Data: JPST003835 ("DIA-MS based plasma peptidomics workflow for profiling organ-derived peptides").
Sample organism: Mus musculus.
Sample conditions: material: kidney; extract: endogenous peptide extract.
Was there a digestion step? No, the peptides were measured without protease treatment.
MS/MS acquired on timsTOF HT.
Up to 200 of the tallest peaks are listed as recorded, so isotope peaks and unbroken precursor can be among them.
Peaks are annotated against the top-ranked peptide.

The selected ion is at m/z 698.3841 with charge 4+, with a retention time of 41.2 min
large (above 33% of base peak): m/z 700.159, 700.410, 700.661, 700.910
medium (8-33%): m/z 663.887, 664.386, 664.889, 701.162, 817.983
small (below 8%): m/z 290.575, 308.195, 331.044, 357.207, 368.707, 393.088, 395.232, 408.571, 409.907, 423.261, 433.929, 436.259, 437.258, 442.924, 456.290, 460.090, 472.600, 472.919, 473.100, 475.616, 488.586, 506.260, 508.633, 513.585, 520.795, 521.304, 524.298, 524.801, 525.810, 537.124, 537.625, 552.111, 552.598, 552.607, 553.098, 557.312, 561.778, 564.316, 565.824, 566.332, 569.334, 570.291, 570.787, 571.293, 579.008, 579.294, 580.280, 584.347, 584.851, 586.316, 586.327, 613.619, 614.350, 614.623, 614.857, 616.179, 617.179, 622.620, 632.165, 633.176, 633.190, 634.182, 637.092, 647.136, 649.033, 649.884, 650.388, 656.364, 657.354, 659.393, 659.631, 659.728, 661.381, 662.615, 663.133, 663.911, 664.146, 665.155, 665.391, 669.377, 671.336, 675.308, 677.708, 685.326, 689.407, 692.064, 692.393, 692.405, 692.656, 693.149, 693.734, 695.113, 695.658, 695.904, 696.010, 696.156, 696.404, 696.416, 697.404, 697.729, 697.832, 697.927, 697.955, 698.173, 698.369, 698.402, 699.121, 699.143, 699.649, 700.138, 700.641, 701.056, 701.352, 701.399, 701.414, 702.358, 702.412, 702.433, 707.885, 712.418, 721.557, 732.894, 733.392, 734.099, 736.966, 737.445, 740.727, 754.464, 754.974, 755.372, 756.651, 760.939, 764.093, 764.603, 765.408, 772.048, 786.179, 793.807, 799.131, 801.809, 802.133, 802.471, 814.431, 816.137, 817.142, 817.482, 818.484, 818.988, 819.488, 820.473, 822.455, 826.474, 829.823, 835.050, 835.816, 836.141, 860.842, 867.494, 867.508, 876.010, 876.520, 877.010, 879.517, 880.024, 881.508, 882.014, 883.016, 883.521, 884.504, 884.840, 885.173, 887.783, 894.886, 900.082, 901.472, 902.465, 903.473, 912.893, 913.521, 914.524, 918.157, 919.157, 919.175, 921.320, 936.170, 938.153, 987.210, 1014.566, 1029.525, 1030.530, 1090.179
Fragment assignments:
- 423.261: y3 +YLK
- 586.316: y4 +Y
- 701.352: y5 +D
- 814.431: y6 +L
- 901.472: y7 +S
- 1029.525: y8 +Q
- 579.294: y9(2+) +Q
- 732.894: y12(2+) +PPL
- 580.280: b5
- 565.824: b10(2+)
- 614.350: b11(2+) +P
- 409.907: b11(3+)
- 663.887: b12(2+) +V
- 442.924: b12(3+)
- 712.418: b13(2+) +P
- 760.939: b14(2+) +P
- 817.482: b15(2+) +L
- 881.508: b16(2+) +Q
- 506.260: y8-H2O(2+)
- 570.291: y9-H2O(2+)
- 557.312: b10-NH3(2+)
- 614.857: b11(2+)+i
- 664.386: b12(2+)+i
- 664.889: b12(2+)+2i
- 665.391: b12(2+)+3i
- 702.358: y5+i
- 817.983: b15(2+)+i
- 818.484: b15(2+)+2i
- 818.988: b15(2+)+3i
- 882.014: b16(2+)+i
- 1030.530: y8+i
Interpretation: KAHQDALPRLPVPPLQQSLDYYLK (confidence 90%)
Modifications: none; Formula: C129H204N34O35; Calculated mass: 2789.5228 Da; Explained intensity: 20%; Bonds covered: 13 of 23; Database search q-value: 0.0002; Protein's organism: Mus musculus